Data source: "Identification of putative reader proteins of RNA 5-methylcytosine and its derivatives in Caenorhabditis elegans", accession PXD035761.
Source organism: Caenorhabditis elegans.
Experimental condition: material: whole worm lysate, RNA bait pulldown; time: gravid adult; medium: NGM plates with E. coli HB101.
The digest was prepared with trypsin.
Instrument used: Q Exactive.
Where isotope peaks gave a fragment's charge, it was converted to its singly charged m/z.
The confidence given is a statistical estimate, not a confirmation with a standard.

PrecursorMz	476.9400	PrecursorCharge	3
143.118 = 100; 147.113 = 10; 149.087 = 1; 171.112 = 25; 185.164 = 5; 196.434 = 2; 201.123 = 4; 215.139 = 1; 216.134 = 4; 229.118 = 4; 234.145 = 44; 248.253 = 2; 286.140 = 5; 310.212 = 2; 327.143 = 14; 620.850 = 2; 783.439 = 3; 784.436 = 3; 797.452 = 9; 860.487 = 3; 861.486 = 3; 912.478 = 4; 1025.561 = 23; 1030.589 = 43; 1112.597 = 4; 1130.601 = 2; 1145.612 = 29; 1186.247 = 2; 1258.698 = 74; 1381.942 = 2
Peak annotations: 147.11 -> y1, 234.15 -> y2, 860.49 -> y7, 1030.59 -> y9, 1145.61 -> y10, 1258.70 -> y11, 171.11 -> b2, 216.13 -> y2-H2O, 620.85 -> y11-H2O^2, 143.12 -> a2, 201.12 -> internal LD-CO, 229.12 -> internal LD, 286.14 -> internal LDG, 861.49 -> y7 isotope
Assignment: AVLDGIIRDLESK, probability 99%
Monoisotopic mass: 1427.7984 Da; Precursor error: -0.2 ppm; Bond coverage: 6 of 12; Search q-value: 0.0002; Protein match: THO complex subunit 5 (thoc-5, C2BR94); Location: 462-474; Precursor neutral mass: 1427.798 Da